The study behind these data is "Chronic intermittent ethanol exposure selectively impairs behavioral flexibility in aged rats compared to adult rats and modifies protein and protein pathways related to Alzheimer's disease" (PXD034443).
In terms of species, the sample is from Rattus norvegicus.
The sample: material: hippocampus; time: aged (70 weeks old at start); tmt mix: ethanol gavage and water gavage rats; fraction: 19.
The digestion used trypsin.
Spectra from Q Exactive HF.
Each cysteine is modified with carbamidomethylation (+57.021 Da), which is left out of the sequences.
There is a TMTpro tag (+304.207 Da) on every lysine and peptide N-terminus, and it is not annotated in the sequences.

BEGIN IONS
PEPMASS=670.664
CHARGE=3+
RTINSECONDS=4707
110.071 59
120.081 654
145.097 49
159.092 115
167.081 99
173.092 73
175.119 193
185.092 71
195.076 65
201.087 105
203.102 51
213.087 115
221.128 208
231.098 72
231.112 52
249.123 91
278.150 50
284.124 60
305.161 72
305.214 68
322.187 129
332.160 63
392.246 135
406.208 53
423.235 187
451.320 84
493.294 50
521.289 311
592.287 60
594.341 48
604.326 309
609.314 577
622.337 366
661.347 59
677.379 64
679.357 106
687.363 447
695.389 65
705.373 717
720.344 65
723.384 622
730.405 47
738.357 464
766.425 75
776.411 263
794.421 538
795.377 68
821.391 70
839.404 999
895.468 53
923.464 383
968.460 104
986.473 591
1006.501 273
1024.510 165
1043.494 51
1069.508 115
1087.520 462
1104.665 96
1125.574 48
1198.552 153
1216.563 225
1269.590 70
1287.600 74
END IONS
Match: SETTAETFTEWTFR
Match confidence: firm, 99%
Formula: C84[13C]7H133N19[15N]2O30
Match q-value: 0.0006
Source protein: Sodium channel regulatory subunit beta-1 (Scn1b, Q00954)
Position in protein: 47-60
Organism: Rattus norvegicus
Precursor neutral mass: 2008.970 Da
Fragment annotation: y6 (839.404), b4-18 (705.373), Imm-F (120.081), b4 (723.384), y7 (986.473), y4 (609.314), b5 (794.421), y5 (738.357), y8 (1087.520), b6 (923.464), b3 (622.337), b2 (521.289), b3-18 (604.326), b7-18 (1006.501), b5-18 (776.411), y9 (1216.563), internal-TF-28 (221.128), y1 (175.119), y3 (423.235), b7 (1024.510), y9-18 (1198.552), b1 (392.246), y2 (322.187), y8-18 (1069.508), internal-ET-18 (213.087), Imm-W (159.092), internal-AE (201.087), y7-18 (968.460), internal-TF (249.123), a5 (766.425), y10 (1287.600), internal-TA (173.092), y4^2 (305.161), internal-ET (231.098), internal-TT-18 (185.092), y6-18 (821.391), y10-18 (1269.590), cleaved tag (305.214), y5-18 (720.344), a4 (695.389), y4-17 (592.287), a6 (895.468), y3-17 (406.208), internal-TF-18 (231.112), internal-TT (203.102), a2 (493.294), internal-TA-28 (145.097), a3 (594.341)